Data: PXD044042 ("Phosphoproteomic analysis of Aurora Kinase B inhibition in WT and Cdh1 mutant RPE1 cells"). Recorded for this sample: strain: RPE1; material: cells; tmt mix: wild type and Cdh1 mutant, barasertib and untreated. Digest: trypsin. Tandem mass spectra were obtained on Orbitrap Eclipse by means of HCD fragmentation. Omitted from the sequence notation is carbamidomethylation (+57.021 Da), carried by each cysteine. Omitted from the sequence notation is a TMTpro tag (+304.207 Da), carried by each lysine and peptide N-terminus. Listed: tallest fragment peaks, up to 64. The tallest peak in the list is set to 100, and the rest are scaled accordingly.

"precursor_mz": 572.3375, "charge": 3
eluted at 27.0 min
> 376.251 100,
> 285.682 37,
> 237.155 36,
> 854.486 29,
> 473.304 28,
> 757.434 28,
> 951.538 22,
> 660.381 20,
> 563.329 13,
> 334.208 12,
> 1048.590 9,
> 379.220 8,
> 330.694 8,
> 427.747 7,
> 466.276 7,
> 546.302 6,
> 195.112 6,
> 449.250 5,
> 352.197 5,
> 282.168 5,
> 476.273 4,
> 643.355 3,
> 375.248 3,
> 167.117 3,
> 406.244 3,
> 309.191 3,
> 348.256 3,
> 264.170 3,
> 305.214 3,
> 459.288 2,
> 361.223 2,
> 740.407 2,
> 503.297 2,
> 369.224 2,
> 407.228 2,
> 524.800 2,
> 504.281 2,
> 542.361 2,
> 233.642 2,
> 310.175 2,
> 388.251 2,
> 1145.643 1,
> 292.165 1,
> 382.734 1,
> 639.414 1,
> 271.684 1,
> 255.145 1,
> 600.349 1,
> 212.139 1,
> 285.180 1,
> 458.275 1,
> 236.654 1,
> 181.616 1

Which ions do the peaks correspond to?
- y(3), 369.224
- y(4), 466.276
- y(4)^2, 233.642
- y(5), 563.329
- y(5)^2, 282.168
- y(6), 660.381
- y(6)^2, 330.694
- y(7), 757.434
- y(7)^2, 379.220
- y(8), 854.486
- y(8)^2, 427.747
- y(9), 951.538
- y(9)^2, 476.273
- y(10), 1048.590
- y(10)^2, 524.800
- y(11), 1145.643
- b(1), 376.251
- b(2), 473.304
- y(2)-17, 255.145
- y(3)-17, 352.197
- y(4)-17, 449.250
- y(5)-17, 546.302
- y(6)-17, 643.355
- y(7)-17, 740.407
- a(1), 348.256
- a(3), 542.361
- PP-28 internal, 167.117
- PP internal, 195.112
- PPP internal, 292.165
- cleaved tag, 305.214

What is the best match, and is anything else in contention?
APPPPPPPPPPPPR [firm]

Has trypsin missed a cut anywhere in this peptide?
No, none.

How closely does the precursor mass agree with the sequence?
The theoretical value, m/z 572.3370, yields a relative error of +0.9 ppm.